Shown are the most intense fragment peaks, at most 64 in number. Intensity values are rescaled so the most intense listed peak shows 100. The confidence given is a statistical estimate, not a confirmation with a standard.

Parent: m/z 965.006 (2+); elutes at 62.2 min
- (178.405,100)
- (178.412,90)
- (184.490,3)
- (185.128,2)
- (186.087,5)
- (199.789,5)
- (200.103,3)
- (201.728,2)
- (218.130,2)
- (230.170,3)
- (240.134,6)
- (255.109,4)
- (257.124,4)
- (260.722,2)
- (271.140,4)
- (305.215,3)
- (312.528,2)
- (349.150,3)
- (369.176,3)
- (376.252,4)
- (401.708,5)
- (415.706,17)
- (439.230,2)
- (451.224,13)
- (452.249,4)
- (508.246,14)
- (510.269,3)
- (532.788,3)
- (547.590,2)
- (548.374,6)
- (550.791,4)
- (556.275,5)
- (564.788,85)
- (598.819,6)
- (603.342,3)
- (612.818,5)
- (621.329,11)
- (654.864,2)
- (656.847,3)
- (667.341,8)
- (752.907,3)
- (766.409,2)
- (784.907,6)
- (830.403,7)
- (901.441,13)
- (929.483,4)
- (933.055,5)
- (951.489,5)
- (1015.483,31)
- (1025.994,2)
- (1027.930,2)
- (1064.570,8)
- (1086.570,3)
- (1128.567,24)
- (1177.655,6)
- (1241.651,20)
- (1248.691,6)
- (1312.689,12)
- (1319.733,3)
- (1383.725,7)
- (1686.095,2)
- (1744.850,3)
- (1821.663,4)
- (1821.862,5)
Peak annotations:
| m/z | ion |
|---|---|
| 452.249 | b1 |
| 667.341 | b3 |
| 830.403 | b4 |
| 901.441 | b5 |
| 1015.483 | b6 |
| 1128.567 | b7 |
| 1241.651 | b8 |
| 1312.689 | b9 |
| 1383.725 | b10 |
| 603.342 | b3-CH4SO |
| 766.409 | b4-CH4SO |
| 951.489 | b6-CH4SO |
| 1064.570 | b7-CH4SO |
| 1177.655 | b8-CH4SO |
| 1248.691 | b9-CH4SO |
| 1319.733 | b10-CH4SO |
| 305.215 | cleaved tag |
Candidates:
1) [TMTpro]-M[Oxidation]SQYANLLAAQGSIAA | 0.99
Modified residues: a TMTpro tag on the N-terminus and oxidation on M1 | Elemental formula: C77[13C]7H138N20[15N]2O27S | Matched intensity: 25% | Bonds covered: 9 of 15 | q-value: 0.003 | Protein match: Protein transport protein Sec31A (SEC31A, O94979) | Residues: 750-765 | Taxon: Homo sapiens | Precursor neutral mass: 1927.997 Da | Peptide ends: one end was not made by the enzyme

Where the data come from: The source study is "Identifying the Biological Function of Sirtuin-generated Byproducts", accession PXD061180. In terms of species, the sample is from Homo sapiens. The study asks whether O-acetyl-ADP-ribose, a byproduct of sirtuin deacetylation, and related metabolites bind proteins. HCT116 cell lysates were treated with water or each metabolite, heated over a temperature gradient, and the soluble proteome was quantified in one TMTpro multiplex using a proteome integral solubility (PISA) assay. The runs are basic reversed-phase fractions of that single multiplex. Recorded for this sample: strain: HCT116; material: cell lysate; extract: soluble fraction after 48-58 °C heat gradient; multiplexed treatments: water control, O-acetyl-ADP-ribose, ADP-ribose, nicotinamide, NAD, AMP (1 mM each). The protein sample was treated with trypsin for digestion. Precursors were fragmented using HCD; instrument: Orbitrap Fusion Lumos.